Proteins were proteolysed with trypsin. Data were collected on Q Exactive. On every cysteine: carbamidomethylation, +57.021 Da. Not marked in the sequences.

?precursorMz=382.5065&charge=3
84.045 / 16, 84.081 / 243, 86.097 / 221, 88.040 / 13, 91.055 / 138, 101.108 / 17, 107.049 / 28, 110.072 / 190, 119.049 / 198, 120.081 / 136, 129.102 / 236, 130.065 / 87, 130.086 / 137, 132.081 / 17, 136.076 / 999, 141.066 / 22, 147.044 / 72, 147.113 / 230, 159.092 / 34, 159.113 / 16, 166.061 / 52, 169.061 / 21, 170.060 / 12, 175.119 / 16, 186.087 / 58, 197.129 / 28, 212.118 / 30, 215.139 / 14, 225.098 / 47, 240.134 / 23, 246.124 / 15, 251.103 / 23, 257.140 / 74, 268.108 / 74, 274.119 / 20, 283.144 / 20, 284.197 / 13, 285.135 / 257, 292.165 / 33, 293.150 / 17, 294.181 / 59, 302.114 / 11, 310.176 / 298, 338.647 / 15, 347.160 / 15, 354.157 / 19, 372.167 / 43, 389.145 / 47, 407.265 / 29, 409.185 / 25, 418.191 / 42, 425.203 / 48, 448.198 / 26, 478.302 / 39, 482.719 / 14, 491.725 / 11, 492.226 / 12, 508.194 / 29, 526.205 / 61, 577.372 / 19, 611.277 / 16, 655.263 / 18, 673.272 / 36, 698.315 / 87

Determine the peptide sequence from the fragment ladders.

Precursor at m/z 382.5065 and 3+, hence neutral mass 1144.498 Da.

Reading from the C-terminal end, the y series starts at water plus a proton (19.018):
y1 147.113: +128.095 = K
y2 310.176: +163.063 = Y
y3 425.203: +115.027 = D
y4 611.277: +186.074 = W
y5 698.315: +87.038 = S
Last y -> MH+ (whole peptide): 447.19 = a gap of unknown composition

Combined: [gap 447.19]SWDYK. These steps give only the mass of each gap.

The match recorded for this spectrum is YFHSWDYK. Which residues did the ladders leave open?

YFH accounts for the 447.19 gap (calc. 447.191).
Whole peptide: calculated 1144.498 Da, measured 1144.498.

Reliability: confident, 99%
Peak identities: {"84.081": "immonium K-17", "88.040": "immonium D", "101.108": "immonium K", "110.072": "immonium H", "120.081": "immonium F", "129.102": "y1-18", "130.086": "y1-17", "136.076": "immonium Y", "147.113": "y1", "159.092": "immonium W", "225.098": "internal HS", "246.124": "internal SW-28", "257.140": "internal FH-28", "274.119": "internal SW", "283.144": "a2", "285.135": "internal FH", "292.165": "y2-18", "293.150": "y2-17", "302.114": "internal WD", "310.176": "y2", "354.157": "internal FHS-18", "372.167": "internal FHS", "389.145": "internal SWD", "409.185": "y6-18(2+)", "418.191": "y6(2+)", "425.203": "y3", "448.198": "b3", "482.719": "y7-18(2+)", "491.725": "y7(2+)", "492.226": "y7(2+) M+1", "526.205": "internal HSWD", "611.277": "y4", "698.315": "y5"}